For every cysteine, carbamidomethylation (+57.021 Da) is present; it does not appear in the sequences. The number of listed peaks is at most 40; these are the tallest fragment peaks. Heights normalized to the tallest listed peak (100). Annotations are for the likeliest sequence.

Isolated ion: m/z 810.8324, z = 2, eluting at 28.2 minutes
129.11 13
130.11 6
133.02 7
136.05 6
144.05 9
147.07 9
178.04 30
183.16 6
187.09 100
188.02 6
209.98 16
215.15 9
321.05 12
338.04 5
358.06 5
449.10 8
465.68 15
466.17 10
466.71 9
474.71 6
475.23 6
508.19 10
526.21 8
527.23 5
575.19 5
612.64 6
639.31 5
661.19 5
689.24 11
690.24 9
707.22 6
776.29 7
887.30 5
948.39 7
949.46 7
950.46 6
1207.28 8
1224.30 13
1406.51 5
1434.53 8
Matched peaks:
m/z 187.09: y2
m/z 1224.30: b10
m/z 321.05: b2
m/z 689.24: b6-H2O
m/z 508.19: a4
m/z 1207.28: b10-NH3
m/z 449.10: b3
m/z 1434.53: b12
m/z 133.02: a1
m/z 707.22: b6
m/z 1406.51: a12
m/z 661.19: b11++
Ranking:
1. CCQSNGCNKDPLPA: probable, 90%
PTMs: only the fixed ones; Mass error: +0.7 ppm; Explained intensity: 45%; Termini: one end was not made by the enzyme; Residues whose order the peaks leave open: S4-G6, C7-D10, P13-A14

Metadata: Peptides were generated by digestion with trypsin. Precursor fragmentation: HCD. The fragment scans are low resolution (about ±0.5 m/z).